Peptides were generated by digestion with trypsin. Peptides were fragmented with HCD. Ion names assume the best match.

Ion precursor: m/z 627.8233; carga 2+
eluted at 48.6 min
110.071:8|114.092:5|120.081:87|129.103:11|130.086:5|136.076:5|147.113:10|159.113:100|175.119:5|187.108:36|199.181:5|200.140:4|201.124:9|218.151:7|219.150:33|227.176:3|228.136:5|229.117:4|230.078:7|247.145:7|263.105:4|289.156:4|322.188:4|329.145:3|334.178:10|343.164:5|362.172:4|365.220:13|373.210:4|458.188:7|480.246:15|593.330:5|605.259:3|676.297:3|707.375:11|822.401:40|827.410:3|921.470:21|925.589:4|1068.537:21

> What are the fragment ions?
120.081: imm F, 129.103: y1-H2O, 130.086: y1-NH3, 147.113: y1, 159.113: a2, 187.108: b2, 200.140: y2-H2O, 201.124: y2-NH3, 218.151: y2, 219.150: VF-CO internal, 228.136: NI internal, 229.117: ID internal, 230.078: DN internal, 247.145: VF internal, 263.105: DF internal, 329.145: VDN internal, 334.178: b3, 343.164: DNI internal, 362.172: FVD internal, 365.220: y3, 458.188: DNID internal, 480.246: y4, 593.330: y5, 707.375: y6, 822.401: y7, 921.470: y8, 1068.537: y9

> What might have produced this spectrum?
* SVFVDNIDFAK, probability 99%

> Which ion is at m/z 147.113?
m/z 147.113: y1, the last residue (K), charge 1+.

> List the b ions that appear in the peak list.
b2 and b3.